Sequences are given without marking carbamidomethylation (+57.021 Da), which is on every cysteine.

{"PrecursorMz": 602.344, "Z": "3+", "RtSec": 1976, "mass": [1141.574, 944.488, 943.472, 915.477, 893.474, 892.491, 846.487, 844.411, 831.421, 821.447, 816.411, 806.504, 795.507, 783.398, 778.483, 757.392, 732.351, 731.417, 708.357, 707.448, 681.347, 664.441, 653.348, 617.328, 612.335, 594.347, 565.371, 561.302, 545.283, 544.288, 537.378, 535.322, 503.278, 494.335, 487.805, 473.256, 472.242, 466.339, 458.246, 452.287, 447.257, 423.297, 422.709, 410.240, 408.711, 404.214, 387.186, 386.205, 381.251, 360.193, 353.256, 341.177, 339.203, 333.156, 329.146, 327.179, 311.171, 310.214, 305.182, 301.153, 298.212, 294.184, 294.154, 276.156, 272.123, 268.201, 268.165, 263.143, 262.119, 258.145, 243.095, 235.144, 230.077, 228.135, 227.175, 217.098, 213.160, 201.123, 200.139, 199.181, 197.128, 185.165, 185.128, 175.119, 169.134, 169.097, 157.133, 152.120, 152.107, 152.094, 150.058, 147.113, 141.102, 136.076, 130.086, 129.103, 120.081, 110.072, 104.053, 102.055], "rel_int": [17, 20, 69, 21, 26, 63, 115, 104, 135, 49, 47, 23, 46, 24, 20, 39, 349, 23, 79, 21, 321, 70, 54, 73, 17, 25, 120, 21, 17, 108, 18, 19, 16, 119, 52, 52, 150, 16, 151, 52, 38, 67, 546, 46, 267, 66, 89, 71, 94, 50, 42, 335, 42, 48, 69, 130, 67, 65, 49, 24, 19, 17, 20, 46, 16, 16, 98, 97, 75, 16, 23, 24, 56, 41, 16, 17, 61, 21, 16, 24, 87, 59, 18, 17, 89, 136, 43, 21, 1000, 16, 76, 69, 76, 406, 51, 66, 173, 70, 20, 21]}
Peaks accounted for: y1 147.113 | y2 276.156 | y3 404.214 | y4 503.278 | y5 617.328 | y6 732.351 | y7 831.421 | y9 1141.574 | b2 169.097 | b3 268.165 | b4 381.251 | b5 494.335 | b6 565.371 | b7 664.441 | b8 778.483 | b9^2 487.805 | y1-18 129.103 | y1-17 130.086 | y2-18 258.145 | y3-18 386.205 | y3-17 387.186 | b15-17^2 821.447 | a2 141.102 | a4 353.256 | a5 466.339 | a6 537.378 | internal ILA 298.212 | internal PVI 310.214 | internal VDN 329.146 | internal VNK(cr) 410.240 | internal PVIL 423.297 | E immonium 102.055
Peptide: APVILAVNK(cr)VDNVQEK [99%]
Elemental formula: C81H137N21O25; Calculated mass: 1804.0094 Da; Bonds covered: 14 of 15; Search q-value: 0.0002; Taxon: Escherichia coli; Observed mass: 1804.010 Da; Order taken from the database: A1-P2

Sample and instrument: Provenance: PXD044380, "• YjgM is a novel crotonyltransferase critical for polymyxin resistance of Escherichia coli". The sample analysed here came from Escherichia coli. Digestion was done with trypsin. Mass spectrometer Q Exactive, fragmentation HCD.